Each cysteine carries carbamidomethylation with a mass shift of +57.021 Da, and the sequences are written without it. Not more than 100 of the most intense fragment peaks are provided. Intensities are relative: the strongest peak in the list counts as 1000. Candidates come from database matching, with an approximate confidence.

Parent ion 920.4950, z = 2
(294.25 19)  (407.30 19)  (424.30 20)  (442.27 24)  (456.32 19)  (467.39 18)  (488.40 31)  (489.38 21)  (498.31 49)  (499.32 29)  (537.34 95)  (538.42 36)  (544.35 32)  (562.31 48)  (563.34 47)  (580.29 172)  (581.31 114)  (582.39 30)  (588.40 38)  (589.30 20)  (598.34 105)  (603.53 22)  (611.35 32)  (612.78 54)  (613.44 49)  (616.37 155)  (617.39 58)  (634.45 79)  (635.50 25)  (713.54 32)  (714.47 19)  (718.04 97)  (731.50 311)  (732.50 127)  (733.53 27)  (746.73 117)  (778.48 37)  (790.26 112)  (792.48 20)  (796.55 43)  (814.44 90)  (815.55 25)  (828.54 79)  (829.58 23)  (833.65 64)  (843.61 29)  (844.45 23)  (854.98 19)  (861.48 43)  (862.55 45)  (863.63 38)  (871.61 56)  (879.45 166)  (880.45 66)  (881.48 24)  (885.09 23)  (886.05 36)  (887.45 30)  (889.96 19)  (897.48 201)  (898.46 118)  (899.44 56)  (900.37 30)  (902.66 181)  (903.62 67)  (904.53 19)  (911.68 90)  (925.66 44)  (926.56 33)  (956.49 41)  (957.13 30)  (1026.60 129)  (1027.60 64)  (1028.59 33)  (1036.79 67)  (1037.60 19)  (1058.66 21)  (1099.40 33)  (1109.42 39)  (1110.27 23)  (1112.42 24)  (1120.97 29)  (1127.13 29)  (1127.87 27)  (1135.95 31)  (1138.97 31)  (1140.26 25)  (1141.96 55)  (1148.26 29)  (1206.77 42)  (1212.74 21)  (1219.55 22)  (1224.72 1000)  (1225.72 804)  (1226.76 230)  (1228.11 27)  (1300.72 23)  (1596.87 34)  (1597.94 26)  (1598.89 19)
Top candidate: SSSSGPIPTTPPPPPPVPK - 99%
Modifications: none; Elemental formula: C84H134N20O26; Calculated mass: 1838.9778 Da; Mass error: -1.3 ppm; Matched intensity: 58%; Bonds covered: 12 of 18; Specificity: one end was not made by the enzyme; Stretches of unproven order: P6-I7, P8-T9, P15-V17, P18-K19
What each peak is: y5 (537.34) | y5 isotope (538.42) | a7 (588.40) | b7-18 (598.34) | b7 (616.37) | y6 (634.45) | y6 isotope (635.50) | y14^2 (718.04) | y7 (731.50) | y7 isotope (732.50) | y15^2 (746.73) | y16^2 (790.26) | b9 (814.44) | b9 isotope (815.55) | y8 (828.54) | y8 isotope (829.58) | y17^2 (833.65) | a10 (887.45) | b10-18 (897.48) | b10-18 isotope (898.46) | precursor-18^2 (911.68) | y9 (925.66) | y9 isotope (926.56) | y10 (1026.60) | y10 isotope (1027.60) | y12 (1224.72) | y12 isotope (1225.72) | b17 (1596.87) | b17 isotope (1597.94)

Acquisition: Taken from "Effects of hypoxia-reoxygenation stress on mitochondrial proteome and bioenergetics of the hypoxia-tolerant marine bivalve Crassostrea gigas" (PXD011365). Sample from Magallana gigas. Recorded for this sample: material: gill mitochondria; extract: phosphoprotein-enriched mitochondrial proteins. Protease for the digest: trypsin. Fragmented by CID. Low-resolution MS/MS; allow 0.5 m/z on fragment masses.